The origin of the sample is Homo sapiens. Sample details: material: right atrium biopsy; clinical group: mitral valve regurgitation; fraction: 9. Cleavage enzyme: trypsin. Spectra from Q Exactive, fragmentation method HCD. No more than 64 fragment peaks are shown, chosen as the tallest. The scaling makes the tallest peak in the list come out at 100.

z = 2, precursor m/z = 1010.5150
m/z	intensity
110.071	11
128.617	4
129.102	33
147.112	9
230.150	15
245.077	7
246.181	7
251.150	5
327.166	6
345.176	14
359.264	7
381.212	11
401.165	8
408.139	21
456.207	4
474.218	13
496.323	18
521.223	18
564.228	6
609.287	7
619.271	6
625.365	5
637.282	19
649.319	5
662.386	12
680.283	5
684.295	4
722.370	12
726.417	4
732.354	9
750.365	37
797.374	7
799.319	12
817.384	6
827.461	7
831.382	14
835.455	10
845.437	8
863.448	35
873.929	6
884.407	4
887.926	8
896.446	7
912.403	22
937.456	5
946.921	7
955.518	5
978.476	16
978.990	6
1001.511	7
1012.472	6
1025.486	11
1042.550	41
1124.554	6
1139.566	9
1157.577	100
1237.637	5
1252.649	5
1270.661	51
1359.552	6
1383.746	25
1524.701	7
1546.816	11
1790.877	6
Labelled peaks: imm(H) = 110.071; y1-H2O = 129.102; y1 = 147.112; b2 = 230.150; internal-DE = 245.077; y2 = 246.181; internal-HI = 251.150; b3-H2O = 327.166; b3 = 345.176; y3 = 359.264; internal-DEY = 408.139; b4-H2O = 456.207; b4 = 474.218; y4 = 496.323; internal-DEYL = 521.223; a5 = 609.287; b5-H2O = 619.271; y5 = 625.365; b5 = 637.282; a6 = 722.370; y6 = 726.417; b6-H2O = 732.354; b6 = 750.365; y7 = 827.461; b14^2+ = 831.382; a7 = 835.455; b7-H2O = 845.437; b7 = 863.448; b15^2+ = 887.926; b16^2+ = 937.456; y8 = 955.518; b8 = 978.476; p-H2O^2+ = 1001.511; y9 = 1042.550; y10-H2O = 1139.566; y10 = 1157.577; y11-H2O = 1252.649; y11 = 1270.661; y12 = 1383.746; b13 = 1524.701; y13 = 1546.816; y15 = 1790.877
Best hit: TKDEYLIN[+0.9840]SQTTEHIVK
ID confidence: 0.99
PTMs: deamidation on N8 | Molecular formula: C88H142N22O32 | Calculated monoisotopic mass: 2019.0161 Da | Error: -0.3 ppm | Intensity explained: 80% | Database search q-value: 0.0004